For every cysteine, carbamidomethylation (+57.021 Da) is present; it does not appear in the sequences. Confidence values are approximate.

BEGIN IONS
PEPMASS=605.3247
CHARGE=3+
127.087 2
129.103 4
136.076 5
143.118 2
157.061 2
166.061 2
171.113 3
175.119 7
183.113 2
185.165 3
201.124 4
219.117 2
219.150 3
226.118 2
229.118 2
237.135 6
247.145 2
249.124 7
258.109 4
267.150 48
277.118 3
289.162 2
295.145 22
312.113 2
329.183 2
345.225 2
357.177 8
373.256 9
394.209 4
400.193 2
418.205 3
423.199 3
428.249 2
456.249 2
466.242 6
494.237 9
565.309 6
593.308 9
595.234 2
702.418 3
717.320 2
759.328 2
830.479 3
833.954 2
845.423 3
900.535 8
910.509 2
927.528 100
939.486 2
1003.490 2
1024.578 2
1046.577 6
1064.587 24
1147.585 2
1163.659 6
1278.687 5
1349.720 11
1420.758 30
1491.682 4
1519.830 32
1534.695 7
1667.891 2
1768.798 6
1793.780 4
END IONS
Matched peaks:
- 143.118: int. VA-CO
- 171.113: int. VA
- 175.119: y1
- 201.124: int. LD-CO
- 219.150: int. FV-CO
- 226.118: int. PQ
- 229.118: int. LD
- 237.135: int. VH
- 247.145: int. FV
- 258.109: int. AAD
- 267.150: a2
- 295.145: b2
- 357.177: int. VAAD
- 373.256: y3
- 394.209: b3
- 423.199: int. ADVH
- 702.418: y6
- 830.479: y7
- 833.954: y15++
- 910.509: y8-NH3
- 927.528: y8
- 1046.577: y9-H2O
- 1064.587: y9
- 1163.659: y10
- 1278.687: y11
- 1349.720: y12
- 1420.758: y13
- 1519.830: y14
Candidates:
- FFVAADVHPQTLDVVR, probability 0.99
Formula: C84H128N22O23
Precursor error: +0.0 ppm
Protein's organism: Enterobacter cloacae
Precursor neutral mass: 1812.952 Da

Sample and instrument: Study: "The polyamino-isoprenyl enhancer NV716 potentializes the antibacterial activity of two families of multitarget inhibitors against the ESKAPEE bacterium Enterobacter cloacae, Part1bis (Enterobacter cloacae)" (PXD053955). The sample originates from Enterobacter cloacae. The sample: strain: ATCC 23355; material: cell lysate; extract: streptavidin enrichment of click-labelled proteins. Proteolytic enzyme: trypsin. These spectra were measured on Q Exactive Plus. These are deconvoluted peaks, so an ion of higher charge, the precursor included, can appear at its 1+ m/z.